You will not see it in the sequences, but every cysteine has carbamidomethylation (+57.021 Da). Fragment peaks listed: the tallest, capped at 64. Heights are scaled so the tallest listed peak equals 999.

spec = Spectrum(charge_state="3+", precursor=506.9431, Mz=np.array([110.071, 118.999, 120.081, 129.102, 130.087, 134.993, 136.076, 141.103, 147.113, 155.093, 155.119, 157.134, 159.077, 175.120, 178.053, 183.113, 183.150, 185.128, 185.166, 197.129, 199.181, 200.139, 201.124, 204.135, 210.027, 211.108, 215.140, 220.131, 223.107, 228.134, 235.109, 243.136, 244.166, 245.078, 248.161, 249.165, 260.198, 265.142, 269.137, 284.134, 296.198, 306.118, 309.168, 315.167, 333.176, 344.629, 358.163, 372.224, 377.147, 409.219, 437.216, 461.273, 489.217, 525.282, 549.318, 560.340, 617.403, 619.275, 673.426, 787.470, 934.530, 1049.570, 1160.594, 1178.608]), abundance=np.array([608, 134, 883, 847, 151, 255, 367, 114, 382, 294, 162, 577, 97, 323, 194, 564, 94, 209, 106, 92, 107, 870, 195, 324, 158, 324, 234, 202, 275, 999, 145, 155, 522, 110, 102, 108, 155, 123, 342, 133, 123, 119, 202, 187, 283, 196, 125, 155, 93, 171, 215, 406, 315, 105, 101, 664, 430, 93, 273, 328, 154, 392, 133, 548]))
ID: INIEDFNIVKEGK [99%]
PTMs: none; Molecular formula: C68H111N17O22; Mass error: -1.0 ppm; Backbone bonds with an ion: 11 of 12; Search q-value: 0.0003; Source protein: tRNA (guanine(26)-N(2))-dimethyltransferase, mitochondrial (TRM1, P15565); Location: 37-49; Species: Saccharomyces cerevisiae; Measured neutral mass: 1517.807 Da; Stretches of unproven order: I1-N2
Identified fragments: 147.113 (y1), 204.135 (y2), 333.176 (y3), 461.273 (y4), 560.340 (y5), 673.426 (y6), 787.470 (y7), 934.530 (y8), 1049.570 (y9), 525.282 (y9^2), 1178.608 (y10), 228.134 (b2), 129.102 (y1-H2O), 130.087 (y1-NH3), 315.167 (y3-H2O), 1160.594 (y10-H2O), 211.108 (b2-NH3), 200.139 (a2), 215.140 (int IE-CO), 243.136 (int IE), 245.078 (int ED), 358.163 (int IED), 377.147 (int DFN), 120.081 (imm F)

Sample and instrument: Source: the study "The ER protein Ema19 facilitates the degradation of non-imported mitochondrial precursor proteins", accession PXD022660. The study covers Chlamydomonas reinhardtii and Saccharomyces cerevisiae. Yeast grown in full glucose medium, glass-bead lysis, GFP-Trap pull-down, on-bead trypsin digest, C18 stage tips; 30 cm C18 column, 90 min gradient, Q Exactive HF, data-dependent top15 HCD. Sample details: material: cell lysate; medium: full medium with 2% glucose; extract: GFP-Trap co-immunoprecipitation, on-bead tryptic digest. The protease used was trypsin. These spectra were measured on Q Exactive HF. Charge deconvolution was applied to those fragments whose charge was readable.